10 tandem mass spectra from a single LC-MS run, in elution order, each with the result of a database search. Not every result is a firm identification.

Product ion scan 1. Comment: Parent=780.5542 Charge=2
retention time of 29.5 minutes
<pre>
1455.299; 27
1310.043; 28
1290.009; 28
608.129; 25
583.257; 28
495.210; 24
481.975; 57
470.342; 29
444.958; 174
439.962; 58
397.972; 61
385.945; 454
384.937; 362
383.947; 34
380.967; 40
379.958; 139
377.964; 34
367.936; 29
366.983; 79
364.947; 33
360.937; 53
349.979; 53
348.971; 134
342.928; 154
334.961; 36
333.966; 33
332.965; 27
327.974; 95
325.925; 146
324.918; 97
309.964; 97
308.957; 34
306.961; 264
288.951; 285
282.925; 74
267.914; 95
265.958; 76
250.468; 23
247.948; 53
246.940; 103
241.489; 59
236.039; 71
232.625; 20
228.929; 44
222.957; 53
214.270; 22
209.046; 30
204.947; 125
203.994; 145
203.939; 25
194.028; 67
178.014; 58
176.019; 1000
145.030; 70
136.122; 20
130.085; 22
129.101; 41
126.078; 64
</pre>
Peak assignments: no ion series assigned
Possible sequences: no reliable match

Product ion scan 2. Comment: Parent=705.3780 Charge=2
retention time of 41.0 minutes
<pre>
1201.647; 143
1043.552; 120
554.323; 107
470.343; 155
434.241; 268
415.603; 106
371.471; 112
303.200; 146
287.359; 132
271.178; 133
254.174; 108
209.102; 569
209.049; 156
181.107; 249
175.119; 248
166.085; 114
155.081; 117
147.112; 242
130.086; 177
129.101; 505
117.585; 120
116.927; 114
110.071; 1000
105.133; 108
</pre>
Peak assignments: 147.112 [y1+ +K], 303.200 [y3+ +GV], 434.241 [y4+ +M], 1201.647 [y12+], 209.102 [b2+ +HA], 129.101 [y1-H2O+], 130.086 [y1-NH3+], 181.107 [a2+], 110.071 [imm. H]
Possible sequences:
  HAGAQVVVVDMGVK - strong
Mods: none
Monoisotopic mass: 1408.7497 Da
Explained intensity: 63%
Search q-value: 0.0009

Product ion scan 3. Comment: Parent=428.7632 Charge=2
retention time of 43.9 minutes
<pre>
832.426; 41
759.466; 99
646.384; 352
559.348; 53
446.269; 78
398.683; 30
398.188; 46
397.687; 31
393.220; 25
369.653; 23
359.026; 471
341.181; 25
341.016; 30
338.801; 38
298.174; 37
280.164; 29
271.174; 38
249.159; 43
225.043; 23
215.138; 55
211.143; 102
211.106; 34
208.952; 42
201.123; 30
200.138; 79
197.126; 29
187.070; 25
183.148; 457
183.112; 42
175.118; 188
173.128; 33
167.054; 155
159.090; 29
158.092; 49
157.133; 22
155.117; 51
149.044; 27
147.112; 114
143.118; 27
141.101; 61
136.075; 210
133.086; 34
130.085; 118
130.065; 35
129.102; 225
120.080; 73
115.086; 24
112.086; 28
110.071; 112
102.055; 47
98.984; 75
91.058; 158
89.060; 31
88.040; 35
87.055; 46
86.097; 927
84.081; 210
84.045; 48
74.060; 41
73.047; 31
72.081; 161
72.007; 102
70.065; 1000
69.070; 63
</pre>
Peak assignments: no ion series assigned
Possible sequences: unassigned

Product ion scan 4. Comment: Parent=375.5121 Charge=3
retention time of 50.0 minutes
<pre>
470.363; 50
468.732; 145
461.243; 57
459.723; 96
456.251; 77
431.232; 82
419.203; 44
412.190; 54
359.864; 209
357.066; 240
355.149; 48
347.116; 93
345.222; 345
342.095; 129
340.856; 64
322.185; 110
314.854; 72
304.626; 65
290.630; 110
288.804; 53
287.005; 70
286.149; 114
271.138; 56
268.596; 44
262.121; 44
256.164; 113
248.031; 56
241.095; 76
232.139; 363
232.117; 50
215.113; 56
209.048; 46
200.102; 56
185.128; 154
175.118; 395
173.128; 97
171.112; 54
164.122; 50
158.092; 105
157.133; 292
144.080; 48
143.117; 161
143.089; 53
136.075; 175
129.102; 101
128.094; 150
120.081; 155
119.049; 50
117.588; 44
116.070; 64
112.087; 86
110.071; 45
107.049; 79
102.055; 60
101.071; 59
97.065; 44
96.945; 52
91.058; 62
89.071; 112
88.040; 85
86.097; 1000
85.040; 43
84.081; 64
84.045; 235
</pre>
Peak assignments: no ion series assigned
Possible sequences: unidentified

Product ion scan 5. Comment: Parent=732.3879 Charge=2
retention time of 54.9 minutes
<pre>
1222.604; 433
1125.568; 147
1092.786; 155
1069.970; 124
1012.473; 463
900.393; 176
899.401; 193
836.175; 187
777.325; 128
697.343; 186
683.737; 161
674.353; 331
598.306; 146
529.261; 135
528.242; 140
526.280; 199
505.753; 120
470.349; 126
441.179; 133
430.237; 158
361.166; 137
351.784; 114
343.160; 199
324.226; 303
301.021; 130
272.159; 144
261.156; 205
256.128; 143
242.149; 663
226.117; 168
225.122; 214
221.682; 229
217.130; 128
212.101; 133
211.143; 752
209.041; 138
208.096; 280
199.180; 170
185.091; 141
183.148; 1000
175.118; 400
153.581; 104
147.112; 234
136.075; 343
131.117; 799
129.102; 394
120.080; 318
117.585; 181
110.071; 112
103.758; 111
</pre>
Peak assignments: 147.112 [y1+ +K], 261.156 [y2+ +N], 697.343 [y6+], 899.401 [y8+ +SD], 1012.473 [y9+ +L], 1125.568 [y10+ +L], 1222.604 [y11+ +P], 242.149 [b2+ +LQ], 129.102 [y1-H2O+], 225.122 [b2-NH3+], 136.075 [imm. Y]
Possible sequences:
  LQPLLSDYTTANK - strong
Mods: none
Monoisotopic mass: 1462.7668 Da
Explained intensity: 28%
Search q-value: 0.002

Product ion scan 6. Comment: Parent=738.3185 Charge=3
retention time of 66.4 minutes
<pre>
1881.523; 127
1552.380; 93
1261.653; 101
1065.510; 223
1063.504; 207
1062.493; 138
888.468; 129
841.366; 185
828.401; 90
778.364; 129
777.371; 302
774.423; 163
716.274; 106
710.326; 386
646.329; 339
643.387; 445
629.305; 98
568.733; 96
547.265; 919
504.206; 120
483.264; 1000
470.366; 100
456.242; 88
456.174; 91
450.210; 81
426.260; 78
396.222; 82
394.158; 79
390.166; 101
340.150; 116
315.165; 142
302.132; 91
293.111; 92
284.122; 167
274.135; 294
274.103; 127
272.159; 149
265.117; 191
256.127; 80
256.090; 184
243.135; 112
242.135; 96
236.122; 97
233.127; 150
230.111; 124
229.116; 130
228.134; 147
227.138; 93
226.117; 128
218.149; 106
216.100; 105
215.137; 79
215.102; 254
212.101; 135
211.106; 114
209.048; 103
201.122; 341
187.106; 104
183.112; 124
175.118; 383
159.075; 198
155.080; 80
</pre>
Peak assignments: 175.118 [y1+ +R], 450.210 [y4+ +GM(ox)A], 547.265 [y5+ +P], 274.135 [y5++], 710.326 [y6+ +Y], 841.366 [y7+ +M], 159.075 [b2+ +SA], 272.159 [b3+ +I], 483.264 [y5-CH4SO+], 242.135 [y5-CH4SO++], 646.329 [y6-CH4SO+], 777.371 [y7-CH4SO+], 394.158 [internal ETY], 456.174 [internal YEY]
Possible sequences:
  SAIEGETYEYTQMYPGM(ox)AR - strong
Mods: oxidation on M17
Monoisotopic mass: 2211.9453 Da
Explained intensity: 41%
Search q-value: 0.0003

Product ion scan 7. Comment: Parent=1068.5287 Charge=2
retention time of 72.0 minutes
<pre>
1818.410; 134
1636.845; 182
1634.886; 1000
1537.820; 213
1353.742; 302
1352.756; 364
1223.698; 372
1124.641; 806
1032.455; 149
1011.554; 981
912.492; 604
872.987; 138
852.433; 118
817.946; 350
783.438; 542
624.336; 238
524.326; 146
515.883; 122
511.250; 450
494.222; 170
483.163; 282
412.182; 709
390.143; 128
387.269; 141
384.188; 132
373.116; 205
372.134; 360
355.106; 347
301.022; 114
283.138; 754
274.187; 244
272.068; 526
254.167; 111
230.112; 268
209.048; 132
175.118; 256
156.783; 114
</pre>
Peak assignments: no ion series assigned
Possible sequences: no reliable match

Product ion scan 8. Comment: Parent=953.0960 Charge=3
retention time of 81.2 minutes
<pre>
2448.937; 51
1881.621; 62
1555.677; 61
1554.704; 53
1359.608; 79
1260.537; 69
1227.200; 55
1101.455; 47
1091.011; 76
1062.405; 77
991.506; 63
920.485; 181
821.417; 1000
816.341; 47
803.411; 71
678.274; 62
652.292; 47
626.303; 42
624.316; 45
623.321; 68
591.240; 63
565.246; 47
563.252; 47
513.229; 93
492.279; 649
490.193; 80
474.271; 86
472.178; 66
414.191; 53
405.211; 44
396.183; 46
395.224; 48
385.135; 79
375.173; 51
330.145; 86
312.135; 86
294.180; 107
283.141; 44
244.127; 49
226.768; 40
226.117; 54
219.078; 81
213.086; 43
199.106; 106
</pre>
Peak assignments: 294.180 [y2+ +FK], 395.224 [y3+ +T], 492.279 [y4+ +P], 623.321 [y5+ +M], 821.417 [y7+ +PT], 920.485 [y8+ +V], 1554.704 [y14+], 490.193 [b4+], 591.240 [b5+ +T], 678.274 [b6+ +S], 1062.405 [b10+], 652.292 [b12++ +KI], 474.271 [y4-H2O+], 803.411 [y7-H2O+], 472.178 [b4-H2O+], 219.078 [a2+], 199.106 [internal PT], 213.086 [internal PD], 244.127 [internal KD], 312.135 [internal PTM-H2O], 330.145 [internal PTM], 385.135 [internal PDGD], 513.229 [internal PDGDK]
Possible sequences:
  DMKDTSPDGDKIGDDEFAVPTMPTFK - strong
Mods: none
Monoisotopic mass: 2856.2834 Da
Explained intensity: 74%
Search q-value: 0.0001

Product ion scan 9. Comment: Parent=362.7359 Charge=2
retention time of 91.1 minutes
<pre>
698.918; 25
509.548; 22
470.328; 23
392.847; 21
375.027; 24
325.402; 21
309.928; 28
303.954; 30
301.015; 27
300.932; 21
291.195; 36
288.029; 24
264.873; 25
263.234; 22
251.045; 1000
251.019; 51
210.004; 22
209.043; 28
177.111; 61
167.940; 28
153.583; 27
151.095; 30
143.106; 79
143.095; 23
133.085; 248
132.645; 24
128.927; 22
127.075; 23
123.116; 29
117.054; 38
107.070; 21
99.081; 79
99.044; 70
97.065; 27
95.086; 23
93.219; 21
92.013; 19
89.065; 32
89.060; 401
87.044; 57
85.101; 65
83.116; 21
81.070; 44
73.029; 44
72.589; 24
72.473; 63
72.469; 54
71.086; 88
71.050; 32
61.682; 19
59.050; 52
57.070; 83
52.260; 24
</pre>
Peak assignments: no ion series assigned
Possible sequences: unidentified

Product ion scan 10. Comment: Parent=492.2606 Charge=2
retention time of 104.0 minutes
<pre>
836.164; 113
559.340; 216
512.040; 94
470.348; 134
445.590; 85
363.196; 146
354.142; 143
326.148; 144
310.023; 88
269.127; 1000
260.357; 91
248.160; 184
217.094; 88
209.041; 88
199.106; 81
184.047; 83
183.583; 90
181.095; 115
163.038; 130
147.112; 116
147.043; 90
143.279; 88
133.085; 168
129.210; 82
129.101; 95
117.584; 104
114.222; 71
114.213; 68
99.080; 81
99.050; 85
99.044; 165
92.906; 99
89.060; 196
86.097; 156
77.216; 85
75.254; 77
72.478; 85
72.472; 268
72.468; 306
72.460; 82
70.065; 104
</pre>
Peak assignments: no ion series assigned
Possible sequences: no confident match

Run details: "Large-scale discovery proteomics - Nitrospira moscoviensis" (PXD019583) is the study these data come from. This one is from Nitrospira moscoviensis. The peptides come from proteins digested with trypsin. For these measurements the instrument was Q Exactive.